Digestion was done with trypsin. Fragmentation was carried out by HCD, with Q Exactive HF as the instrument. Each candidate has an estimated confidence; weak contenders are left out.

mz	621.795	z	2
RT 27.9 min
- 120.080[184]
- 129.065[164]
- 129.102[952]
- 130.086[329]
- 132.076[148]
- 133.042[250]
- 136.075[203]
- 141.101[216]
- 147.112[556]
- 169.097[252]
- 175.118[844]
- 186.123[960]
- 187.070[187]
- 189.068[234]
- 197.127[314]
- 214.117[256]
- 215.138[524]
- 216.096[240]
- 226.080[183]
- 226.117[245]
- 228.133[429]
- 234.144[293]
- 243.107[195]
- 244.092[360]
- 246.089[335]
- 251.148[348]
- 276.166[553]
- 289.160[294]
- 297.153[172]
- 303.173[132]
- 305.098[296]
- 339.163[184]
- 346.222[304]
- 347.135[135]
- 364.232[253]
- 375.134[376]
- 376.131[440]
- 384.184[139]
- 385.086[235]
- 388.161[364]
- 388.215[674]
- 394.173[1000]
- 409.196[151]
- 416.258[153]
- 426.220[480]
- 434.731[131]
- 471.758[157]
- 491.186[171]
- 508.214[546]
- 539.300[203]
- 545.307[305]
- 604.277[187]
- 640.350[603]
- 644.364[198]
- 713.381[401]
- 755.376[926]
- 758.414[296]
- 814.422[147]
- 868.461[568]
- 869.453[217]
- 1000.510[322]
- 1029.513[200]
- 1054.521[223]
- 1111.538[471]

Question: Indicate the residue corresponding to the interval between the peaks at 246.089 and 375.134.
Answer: The peaks are 129.045 apart, matching glutamate (E) with residue mass 129.043.

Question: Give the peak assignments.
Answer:
- y1, 175.118
- b2, 189.068
- internal-GGE-H2O, 226.080
- internal-GGE, 244.092
- b3, 246.089
- y2, 289.160
- a4, 347.135
- b4, 375.134
- y3-NH3, 409.196
- y3, 426.220
- y7^2, 434.731
- y4, 539.300
- y5, 640.350
- y6, 755.376
- y7, 868.461
- y9, 1054.521
- y10, 1111.538

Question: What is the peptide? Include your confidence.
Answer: MGGELDTLHNR [0.99]

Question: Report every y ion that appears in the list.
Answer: y1, y2, y3, y4, y5, y6, y7, y9 and y10.

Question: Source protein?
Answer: PC-esterase domain-containing protein 1B (Pced1b, Q8BGX1), residues 63 to 73.

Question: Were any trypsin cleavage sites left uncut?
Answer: None present.

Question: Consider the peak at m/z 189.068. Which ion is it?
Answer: m/z 189.068 is b2: the first 2 residues (MG), charge 1+.